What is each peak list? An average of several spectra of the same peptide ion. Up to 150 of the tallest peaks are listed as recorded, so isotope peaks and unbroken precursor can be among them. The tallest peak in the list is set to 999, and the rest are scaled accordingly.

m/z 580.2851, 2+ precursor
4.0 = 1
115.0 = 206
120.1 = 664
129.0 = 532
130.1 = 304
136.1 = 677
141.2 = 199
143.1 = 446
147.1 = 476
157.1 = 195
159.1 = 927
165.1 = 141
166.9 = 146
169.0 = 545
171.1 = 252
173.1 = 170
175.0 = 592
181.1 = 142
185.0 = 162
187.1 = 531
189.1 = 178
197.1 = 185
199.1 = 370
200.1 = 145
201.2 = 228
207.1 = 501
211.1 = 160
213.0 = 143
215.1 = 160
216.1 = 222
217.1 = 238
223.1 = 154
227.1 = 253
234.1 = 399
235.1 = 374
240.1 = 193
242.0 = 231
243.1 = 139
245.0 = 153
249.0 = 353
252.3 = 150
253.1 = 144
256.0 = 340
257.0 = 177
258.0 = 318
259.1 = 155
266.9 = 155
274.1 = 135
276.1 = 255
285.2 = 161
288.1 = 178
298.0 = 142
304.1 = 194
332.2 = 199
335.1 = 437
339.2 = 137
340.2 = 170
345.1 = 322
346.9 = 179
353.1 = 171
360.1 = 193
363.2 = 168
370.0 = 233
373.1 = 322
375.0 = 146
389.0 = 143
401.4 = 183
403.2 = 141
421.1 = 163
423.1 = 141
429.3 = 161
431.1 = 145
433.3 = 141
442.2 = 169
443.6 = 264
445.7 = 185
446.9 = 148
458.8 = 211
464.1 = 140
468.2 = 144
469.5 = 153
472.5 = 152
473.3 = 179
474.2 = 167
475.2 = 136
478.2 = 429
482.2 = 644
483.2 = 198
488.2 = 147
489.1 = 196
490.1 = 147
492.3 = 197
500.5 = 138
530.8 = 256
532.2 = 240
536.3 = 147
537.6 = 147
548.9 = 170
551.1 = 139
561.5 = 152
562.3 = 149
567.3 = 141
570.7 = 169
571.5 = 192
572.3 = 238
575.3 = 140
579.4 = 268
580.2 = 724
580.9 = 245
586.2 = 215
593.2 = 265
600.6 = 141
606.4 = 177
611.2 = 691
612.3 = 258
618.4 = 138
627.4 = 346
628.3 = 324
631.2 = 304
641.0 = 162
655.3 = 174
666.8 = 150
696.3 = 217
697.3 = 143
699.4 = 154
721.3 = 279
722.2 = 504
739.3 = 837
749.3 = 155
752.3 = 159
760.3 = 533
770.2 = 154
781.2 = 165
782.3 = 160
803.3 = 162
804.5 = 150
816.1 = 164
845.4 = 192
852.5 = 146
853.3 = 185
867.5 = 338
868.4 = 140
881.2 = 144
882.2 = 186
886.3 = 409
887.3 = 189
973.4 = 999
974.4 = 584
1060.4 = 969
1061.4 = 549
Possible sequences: {"VSSFQEFTSK": 0.99}
Mods: none; Elemental formula: C52H78N12O18; Intensity explained: 33%; Stretches of unproven order: none
Interpreted peaks: 120.1 imm(F), 129.0 y1-H2O, 147.1 y1, 159.1 a2, 169.0 b2-H2O, 187.1 b2, 216.1 y2-H2O, 217.1 y2-NH3, 234.1 y2, 256.0 b3-H2O, 274.1 b3, 335.1 y3, 403.2 b4-H2O, 421.1 b4, 482.2 y4, 483.2 y4 13C, 532.2 b5-NH3, 593.2 y5-H2O, 611.2 y5, 612.3 y5 13C, 721.3 y6-H2O, 739.3 y6, 886.3 y7, 887.3 y7 13C, 973.4 y8, 974.4 y8 13C, 1060.4 y9, 1061.4 y9 13C

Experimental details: The sample analysed here came from Zea mays. Fragmentation type: HCD. Expect fragment mass errors of up to 0.5 m/z.